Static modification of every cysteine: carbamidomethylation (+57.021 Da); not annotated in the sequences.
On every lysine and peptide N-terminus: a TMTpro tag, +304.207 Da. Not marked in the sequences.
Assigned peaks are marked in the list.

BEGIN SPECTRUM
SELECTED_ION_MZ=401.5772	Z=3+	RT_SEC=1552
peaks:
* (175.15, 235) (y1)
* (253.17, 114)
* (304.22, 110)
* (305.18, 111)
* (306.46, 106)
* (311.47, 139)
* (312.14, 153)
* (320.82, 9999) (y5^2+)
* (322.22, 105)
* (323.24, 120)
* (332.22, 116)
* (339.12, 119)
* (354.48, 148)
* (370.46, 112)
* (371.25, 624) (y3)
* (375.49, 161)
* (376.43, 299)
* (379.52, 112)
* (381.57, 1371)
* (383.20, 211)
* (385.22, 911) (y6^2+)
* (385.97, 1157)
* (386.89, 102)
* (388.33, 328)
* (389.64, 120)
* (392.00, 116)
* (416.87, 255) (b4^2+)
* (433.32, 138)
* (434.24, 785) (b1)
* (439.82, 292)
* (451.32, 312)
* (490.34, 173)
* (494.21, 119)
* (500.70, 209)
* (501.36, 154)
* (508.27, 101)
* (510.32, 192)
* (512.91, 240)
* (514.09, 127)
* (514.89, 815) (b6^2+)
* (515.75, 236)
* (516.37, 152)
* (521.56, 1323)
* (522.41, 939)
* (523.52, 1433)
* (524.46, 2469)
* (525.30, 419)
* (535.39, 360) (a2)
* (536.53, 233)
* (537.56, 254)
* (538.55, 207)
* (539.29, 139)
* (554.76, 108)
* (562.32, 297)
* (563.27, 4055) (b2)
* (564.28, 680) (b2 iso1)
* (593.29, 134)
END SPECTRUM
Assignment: EELRPVR [likely, 75%]

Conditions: Sample origin: Homo sapiens. The sample: material: retina (macular punch inferior to fovea); mixed in multiplex: post-mortem interval 12 h and 18 h, 7 donors; fraction: high pH fraction 20% acetonitrile. The enzyme used for digestion was trypsin. Measured on Orbitrap Eclipse (CID). Fragment masses are of low resolution, good to about 0.5 m/z.